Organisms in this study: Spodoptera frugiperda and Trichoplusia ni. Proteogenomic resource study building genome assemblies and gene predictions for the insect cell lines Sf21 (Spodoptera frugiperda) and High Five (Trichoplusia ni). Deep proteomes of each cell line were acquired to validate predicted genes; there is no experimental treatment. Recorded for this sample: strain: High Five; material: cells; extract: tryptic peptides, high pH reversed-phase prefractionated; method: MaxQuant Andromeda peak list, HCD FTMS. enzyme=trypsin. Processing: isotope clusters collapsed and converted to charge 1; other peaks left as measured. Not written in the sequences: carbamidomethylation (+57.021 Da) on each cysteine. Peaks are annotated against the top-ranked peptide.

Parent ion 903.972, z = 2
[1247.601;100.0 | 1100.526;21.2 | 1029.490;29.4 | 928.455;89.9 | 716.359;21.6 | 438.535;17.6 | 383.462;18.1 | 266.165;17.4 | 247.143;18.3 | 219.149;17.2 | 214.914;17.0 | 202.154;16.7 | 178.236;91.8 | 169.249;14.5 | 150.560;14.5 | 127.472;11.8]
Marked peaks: 716.359 (y_8) | 928.455 (y_10 +PD) | 1029.490 (y_11 +T) | 1100.526 (y_12 +A) | 1247.601 (y_13 +F) | 247.143 (b_2 +FV) | 219.149 (a_2)
Top candidate: FVLTVFATPDSPGASAAR - fairly high
Modified residues: none
Elemental formula: C82H127N21O25
Backbone bonds with an ion: 6 of 17
Neutral mass: 1805.929 Da